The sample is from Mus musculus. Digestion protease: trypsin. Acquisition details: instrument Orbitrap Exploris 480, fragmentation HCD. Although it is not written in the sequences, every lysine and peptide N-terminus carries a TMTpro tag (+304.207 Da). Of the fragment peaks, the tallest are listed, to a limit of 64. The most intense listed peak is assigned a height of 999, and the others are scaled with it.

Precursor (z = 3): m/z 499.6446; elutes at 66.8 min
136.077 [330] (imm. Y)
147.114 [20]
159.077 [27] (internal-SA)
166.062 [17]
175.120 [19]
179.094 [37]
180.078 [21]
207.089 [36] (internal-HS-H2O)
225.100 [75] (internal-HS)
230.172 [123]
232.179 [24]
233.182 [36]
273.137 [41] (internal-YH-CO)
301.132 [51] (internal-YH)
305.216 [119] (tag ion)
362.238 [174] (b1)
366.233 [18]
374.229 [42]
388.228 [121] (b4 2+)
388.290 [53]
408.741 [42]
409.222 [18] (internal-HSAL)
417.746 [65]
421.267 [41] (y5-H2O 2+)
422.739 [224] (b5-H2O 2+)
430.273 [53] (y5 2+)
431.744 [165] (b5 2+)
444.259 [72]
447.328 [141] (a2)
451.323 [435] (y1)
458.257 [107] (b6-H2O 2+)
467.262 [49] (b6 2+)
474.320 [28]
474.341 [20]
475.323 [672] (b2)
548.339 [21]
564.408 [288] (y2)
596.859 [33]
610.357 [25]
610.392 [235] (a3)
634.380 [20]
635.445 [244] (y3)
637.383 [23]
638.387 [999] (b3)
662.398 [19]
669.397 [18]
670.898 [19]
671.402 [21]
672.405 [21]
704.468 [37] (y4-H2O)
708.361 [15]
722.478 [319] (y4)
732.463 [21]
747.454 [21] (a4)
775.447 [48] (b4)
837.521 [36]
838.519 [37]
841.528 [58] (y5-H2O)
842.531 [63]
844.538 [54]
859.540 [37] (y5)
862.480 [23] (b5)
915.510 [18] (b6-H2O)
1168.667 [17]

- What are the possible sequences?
  GIYHSALK - 99%